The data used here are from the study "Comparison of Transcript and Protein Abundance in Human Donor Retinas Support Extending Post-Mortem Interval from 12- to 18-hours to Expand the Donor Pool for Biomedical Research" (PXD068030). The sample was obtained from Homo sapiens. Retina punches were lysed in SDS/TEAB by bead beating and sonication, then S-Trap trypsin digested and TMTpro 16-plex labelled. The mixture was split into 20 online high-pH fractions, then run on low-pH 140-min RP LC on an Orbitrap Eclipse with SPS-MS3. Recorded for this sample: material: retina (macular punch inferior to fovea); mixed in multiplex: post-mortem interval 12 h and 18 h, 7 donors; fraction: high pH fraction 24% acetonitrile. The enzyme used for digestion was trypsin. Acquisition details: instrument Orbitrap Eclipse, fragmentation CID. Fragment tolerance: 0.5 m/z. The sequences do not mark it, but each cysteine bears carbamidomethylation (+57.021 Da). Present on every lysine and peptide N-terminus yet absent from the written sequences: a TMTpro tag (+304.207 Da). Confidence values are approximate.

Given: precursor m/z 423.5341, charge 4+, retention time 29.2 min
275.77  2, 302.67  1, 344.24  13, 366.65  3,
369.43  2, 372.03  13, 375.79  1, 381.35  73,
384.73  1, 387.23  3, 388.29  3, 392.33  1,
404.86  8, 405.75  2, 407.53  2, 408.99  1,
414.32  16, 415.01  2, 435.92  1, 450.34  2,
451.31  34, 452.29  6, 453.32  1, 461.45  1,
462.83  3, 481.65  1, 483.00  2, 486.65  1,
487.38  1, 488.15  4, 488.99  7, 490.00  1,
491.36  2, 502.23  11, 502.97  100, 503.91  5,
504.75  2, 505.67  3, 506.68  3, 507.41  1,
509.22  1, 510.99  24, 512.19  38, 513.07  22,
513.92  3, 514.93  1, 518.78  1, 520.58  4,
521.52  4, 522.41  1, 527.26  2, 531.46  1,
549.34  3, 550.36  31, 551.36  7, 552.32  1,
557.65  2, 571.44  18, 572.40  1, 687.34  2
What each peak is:
451.31 y1 +K
550.36 y2 +V
344.24 y3++ +H
404.86 b2++ +KA
502.97 b4++ +PV
571.44 b5++ +H
381.35 b5+++
414.32 b6+++ +V
452.29 y1 M+1
551.36 y2 M+1
Putative IDs:
1) KAPVHVK | 99%
Molecular formula: C60[13C]21H138N14[15N]6O17; Calculated mass: 1690.1075 Da; Precursor error: -0.1 ppm; Matched intensity: 60%; Bond coverage: 4 of 6; Organism: Homo sapiens; Residues the ladder does not order: K1-A2, P3-V4